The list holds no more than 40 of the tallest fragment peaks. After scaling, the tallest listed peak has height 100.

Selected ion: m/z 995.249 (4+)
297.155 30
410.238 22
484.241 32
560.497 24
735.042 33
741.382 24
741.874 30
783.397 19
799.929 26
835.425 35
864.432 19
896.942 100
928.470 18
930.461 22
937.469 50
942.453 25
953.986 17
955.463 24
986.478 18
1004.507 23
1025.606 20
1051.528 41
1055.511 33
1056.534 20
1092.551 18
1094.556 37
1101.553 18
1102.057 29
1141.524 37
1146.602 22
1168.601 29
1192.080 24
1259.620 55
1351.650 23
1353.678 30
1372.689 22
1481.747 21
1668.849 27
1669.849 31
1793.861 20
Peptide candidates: {"GILDYNHEILGQQINDFTLPDVNLIGEHSDAAELGR with an M+1 precursor": 0.45, "GILDYNHEILGQQ[Deamidated]INDFTLPDVNLIGEHSDAAELGR": 0.05, "GILDYNHEILGQQINDFTLPDVN[Deamidated]LIGEHSDAAELGR": 0.05}
Peak identities (first sequence):
297.155 30 unknown
410.238 22 unknown
484.241 32 unknown
560.497 24 unknown
735.042 33 unknown
741.382 24 b13++
741.874 30 unknown
783.397 19 unknown
799.929 26 unknown
835.425 35 unknown
864.432 19 unknown
896.942 100 y17++
928.470 18 unknown
930.461 22 unknown
937.469 50 unknown
942.453 25 unknown
953.986 17 unknown
955.463 24 y9
986.478 18 unknown
1004.507 23 unknown
1025.606 20 unknown
1051.528 41 unknown
1055.511 33 b9
1056.534 20 unknown
1092.551 18 unknown
1094.556 37 unknown
1101.553 18 unknown
1102.057 29 unknown
1141.524 37 y11
1146.602 22 unknown
1168.601 29 b10
1192.080 24 y22++
1259.620 55 unknown
1351.650 23 unknown
1353.678 30 b12
1372.689 22 unknown
1481.747 21 b13
1668.849 27 unknown
1669.849 31 unknown
1793.861 20 unknown

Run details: Sample source (organism): Homo sapiens. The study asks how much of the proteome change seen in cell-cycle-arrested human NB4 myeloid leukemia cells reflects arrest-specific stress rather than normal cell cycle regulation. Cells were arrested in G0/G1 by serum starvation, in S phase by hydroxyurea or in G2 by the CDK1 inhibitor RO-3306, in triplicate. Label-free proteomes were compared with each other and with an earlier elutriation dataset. Experimental condition: strain: NB4; material: cells; medium: RPMI-1640; method: label-free nanoLC-MS/MS, Q Exactive, Top10 HCD. Digestion was done with trypsin. The method of fragmentation was HCD.